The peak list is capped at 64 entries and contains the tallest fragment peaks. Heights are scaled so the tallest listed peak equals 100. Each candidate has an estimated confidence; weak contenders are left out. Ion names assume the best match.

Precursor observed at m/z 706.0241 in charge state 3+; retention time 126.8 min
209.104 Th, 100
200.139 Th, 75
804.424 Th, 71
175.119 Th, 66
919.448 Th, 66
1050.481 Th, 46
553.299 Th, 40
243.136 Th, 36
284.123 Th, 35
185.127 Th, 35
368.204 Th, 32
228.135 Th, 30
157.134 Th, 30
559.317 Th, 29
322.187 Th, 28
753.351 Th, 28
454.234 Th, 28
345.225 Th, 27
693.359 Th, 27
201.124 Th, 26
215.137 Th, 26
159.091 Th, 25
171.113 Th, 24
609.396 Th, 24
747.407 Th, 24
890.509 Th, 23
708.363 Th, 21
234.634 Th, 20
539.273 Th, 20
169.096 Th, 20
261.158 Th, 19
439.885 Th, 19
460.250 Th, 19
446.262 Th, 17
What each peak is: 175.119 = y1, 345.225 = y3, 460.250 = y4, 559.317 = y5, 747.407 = y7, 804.424 = y8, 919.448 = y9, 1050.481 = y10, 169.096 = b2, 284.123 = b3, 454.234 = b5, 553.299 = b6, 157.134 = int AL-CO, 171.113 = int VA, 185.127 = int AL, 201.124 = int LS, 215.137 = int LE-CO, 243.136 = int LE
Rank 1: PADVAVLSALEMDGSTVDAVR
Confidence in the match: 99%
Competing matches: none found
PTMs: none; Molecular formula: C89H150N24O33S; Mass error: -0.6 ppm; Share of listed intensity explained: 56%; Cleavages seen: 12 of 20; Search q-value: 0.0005; Protein: Elongation factor Ts (tsf, Q1LNF7); Protein's organism: Cupriavidus metallidurans; Neutral mass: 2115.050 Da; Specificity: one end was not made by the enzyme

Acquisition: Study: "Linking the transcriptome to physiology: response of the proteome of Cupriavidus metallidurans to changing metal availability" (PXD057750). In terms of species, the sample is from Cupriavidus metallidurans CH34. The digest was prepared with trypsin. Instrument used: Orbitrap Exploris 480. Fragmentation used: HCD.